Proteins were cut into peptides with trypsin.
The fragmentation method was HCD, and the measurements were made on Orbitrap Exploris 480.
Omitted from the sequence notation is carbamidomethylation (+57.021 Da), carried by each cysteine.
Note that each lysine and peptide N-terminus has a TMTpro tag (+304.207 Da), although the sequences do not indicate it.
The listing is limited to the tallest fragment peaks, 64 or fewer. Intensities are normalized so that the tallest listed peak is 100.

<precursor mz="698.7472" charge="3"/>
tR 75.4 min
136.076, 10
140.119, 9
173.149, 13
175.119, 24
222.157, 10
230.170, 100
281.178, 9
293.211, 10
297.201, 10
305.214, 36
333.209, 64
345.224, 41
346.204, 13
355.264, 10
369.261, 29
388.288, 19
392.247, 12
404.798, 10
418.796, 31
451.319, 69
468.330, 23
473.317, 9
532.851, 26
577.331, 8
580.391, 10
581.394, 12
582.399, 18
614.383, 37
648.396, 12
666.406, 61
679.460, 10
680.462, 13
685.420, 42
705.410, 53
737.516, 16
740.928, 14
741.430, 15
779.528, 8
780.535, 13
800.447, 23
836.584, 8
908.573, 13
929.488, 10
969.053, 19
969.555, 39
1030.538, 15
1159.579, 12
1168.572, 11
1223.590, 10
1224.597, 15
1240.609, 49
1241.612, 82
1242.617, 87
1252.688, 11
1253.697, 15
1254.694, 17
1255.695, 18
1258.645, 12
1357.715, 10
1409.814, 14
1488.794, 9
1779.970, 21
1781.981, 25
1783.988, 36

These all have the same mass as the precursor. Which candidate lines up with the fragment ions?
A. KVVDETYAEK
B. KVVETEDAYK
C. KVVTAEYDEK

Final answer: B, KVVETEDAYK.

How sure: 0.99
Explained peaks:
- immonium Y, 136.08
- intact tag, 305.21
- b1++, 369.26
- b2++, 418.80
- y1, 451.32
- b3++, 468.33
- b4++, 532.85
- y2, 614.38
- y3, 685.42
- b7++, 705.41
- b1, 737.52
- b8++, 740.93
- b8++ iso1, 741.43
- y4, 800.45
- b2, 836.58
- y5, 929.49
- y6, 1030.54
- y7, 1159.58
- y8-NH3, 1241.61
- y8-NH3 iso1, 1242.62
- y8, 1258.65
- y9, 1357.72
- b7, 1409.81